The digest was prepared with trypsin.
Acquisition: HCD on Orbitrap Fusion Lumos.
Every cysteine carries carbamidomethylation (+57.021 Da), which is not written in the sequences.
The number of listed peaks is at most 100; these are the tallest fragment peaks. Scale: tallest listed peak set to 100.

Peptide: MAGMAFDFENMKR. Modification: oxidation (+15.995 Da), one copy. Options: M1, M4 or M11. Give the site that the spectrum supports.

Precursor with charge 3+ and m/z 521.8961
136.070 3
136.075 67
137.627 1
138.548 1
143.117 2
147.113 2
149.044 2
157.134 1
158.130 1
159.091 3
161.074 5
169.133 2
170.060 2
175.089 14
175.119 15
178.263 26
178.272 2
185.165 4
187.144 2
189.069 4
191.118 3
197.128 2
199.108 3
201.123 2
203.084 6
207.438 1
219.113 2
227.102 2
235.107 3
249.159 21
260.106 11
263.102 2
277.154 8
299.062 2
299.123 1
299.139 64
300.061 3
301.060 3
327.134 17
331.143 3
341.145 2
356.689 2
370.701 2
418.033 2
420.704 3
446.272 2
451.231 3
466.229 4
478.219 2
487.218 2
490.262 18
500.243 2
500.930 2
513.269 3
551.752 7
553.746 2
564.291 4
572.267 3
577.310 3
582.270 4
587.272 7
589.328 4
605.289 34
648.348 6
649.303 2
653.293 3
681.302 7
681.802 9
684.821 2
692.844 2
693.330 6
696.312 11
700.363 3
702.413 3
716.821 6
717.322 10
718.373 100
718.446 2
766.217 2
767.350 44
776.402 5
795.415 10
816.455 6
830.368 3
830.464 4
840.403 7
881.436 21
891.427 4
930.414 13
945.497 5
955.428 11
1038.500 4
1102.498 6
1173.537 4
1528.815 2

Judged by y8²⁺ at 551.752, y9²⁺ at 587.272 and y7 at 955.428, the fit is to M11 and not to M4. Checked against b3 at 260.106, y9²⁺ at 587.272 and y7 at 955.428: M11 fits, no fit for M1. The modification sits at M11, so the peptide is MAGMAFDFENM(ox)KR.

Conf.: very strong
Labelled peaks:
m/z 175.089: a2
m/z 175.119: y1
m/z 203.084: b2
m/z 260.106: b3
m/z 420.704: y6²⁺
m/z 478.219: y7²⁺
m/z 551.752: y8²⁺
m/z 564.291: y4
m/z 587.272: y9²⁺
m/z 649.303: y11-CH4SO²⁺
m/z 681.302: y11²⁺
m/z 681.802: y11²⁺ 13C
m/z 684.821: y12-CH4SO²⁺
m/z 693.330: y5
m/z 716.821: y12²⁺
m/z 717.322: y12²⁺ 13C
m/z 776.402: y6-CH4SO
m/z 840.403: y6
m/z 891.427: y7-CH4SO
m/z 955.428: y7
m/z 1038.500: y8-CH4SO
m/z 1102.498: y8
m/z 1173.537: y9
Likely interfering peptide: YYLDSLDR, charge 2, m/z 522.75; its peaks: b2 327.134, y4 490.262, y5 605.289, y6 718.373, y7 881.436